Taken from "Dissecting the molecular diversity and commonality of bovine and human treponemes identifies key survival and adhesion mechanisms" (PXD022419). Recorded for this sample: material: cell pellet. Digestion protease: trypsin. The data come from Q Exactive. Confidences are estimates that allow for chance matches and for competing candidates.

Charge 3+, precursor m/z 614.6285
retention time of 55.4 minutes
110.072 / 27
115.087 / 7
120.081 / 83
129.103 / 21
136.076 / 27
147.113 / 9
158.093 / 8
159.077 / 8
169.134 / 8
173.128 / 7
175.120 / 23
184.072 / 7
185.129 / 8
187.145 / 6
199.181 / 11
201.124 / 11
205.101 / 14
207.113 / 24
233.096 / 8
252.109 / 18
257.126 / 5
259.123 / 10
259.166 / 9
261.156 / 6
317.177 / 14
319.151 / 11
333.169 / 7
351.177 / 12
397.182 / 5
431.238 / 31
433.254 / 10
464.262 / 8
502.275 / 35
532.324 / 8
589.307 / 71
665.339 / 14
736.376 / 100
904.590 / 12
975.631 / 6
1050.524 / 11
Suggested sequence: MTSGMNGLGGSIFSAGQAR, probability 90%
Theoretical neutral mass: 1840.8560 Da
Mass error: +4.2 ppm
Intensity explained: 56%
Bonds covered: 6 of 18
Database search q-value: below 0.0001
From protein: ATP-dependent zinc metalloprotease FtsH (ftsH, A0A0B7GPU4)
Location: 173-191
Neutral mass: 1840.864 Da
Residues whose order the peaks leave open: M1-T2, S3-I12, G16-A18
Annotation: y7 (736.38), imm(F) (120.08), y6 (589.31), y5 (502.28), y4 (431.24), y1 (175.12), a2 (205.10), int. SI (201.12), b2 (233.10), y1-17 (158.09), int. SA (159.08), int. SI-28 (173.13), int. AGQ (257.13)